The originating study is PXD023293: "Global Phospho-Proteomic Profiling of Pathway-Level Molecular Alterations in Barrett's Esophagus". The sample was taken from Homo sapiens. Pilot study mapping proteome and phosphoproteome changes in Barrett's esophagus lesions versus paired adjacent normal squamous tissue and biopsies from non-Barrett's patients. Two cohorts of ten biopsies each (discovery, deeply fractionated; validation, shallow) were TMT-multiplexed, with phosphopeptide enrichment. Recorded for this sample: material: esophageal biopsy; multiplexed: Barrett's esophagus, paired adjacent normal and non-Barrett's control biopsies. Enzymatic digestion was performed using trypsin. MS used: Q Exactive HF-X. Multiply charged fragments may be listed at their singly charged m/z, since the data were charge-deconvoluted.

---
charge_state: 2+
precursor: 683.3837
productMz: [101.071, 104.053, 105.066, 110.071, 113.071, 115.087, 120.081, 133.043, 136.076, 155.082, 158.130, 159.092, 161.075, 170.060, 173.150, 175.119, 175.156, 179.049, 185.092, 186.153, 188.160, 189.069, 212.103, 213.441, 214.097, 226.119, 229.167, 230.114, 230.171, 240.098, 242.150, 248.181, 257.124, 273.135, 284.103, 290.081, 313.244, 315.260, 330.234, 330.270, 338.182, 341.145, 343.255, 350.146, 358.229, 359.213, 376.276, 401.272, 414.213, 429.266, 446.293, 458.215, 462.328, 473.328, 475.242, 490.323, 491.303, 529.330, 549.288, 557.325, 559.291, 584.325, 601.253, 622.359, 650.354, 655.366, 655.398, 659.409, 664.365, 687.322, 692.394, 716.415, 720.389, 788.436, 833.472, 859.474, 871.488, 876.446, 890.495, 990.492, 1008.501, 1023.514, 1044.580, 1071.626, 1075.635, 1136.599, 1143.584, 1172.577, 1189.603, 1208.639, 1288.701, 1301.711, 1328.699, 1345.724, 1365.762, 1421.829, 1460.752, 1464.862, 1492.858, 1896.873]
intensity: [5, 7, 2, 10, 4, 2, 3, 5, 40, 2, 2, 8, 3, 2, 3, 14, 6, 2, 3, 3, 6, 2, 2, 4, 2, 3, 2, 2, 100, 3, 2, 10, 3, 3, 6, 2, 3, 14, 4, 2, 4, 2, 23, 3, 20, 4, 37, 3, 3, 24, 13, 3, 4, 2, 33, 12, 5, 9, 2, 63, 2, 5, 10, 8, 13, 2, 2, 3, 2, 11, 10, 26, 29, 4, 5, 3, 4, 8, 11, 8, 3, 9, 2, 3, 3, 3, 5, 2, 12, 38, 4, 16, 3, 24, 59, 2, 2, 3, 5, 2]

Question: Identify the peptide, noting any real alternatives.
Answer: [TMT6plex]-LFC[Carbamidomethyl]PQDK[TMT6plex]
ID confidence: probable
Other candidates: none close

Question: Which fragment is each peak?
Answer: 230.171 intact tag, 1365.762 precursor+, 376.276 y1+, 716.415 y4+, 343.255 b1+, 315.260 a1+, 650.354 b3+, 490.323 b2+, 1023.514 y6+, 622.359 a3+, 876.446 y5+, 990.492 b6+, 491.303 y2+, 101.071 Imm-Q, 133.043 Imm-C(cam), 462.328 a2+, 120.081 Imm-F

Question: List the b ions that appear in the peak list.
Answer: b1, b2, b3 and b6.

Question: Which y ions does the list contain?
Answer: y1, y2, y4, y5 and y6.

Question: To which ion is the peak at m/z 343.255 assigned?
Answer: Identity of m/z 343.255: b1+ - the first residue (L), charge 1+.

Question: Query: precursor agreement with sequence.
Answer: Referenced to the computed m/z of 683.3837, the error is 0.0 ppm.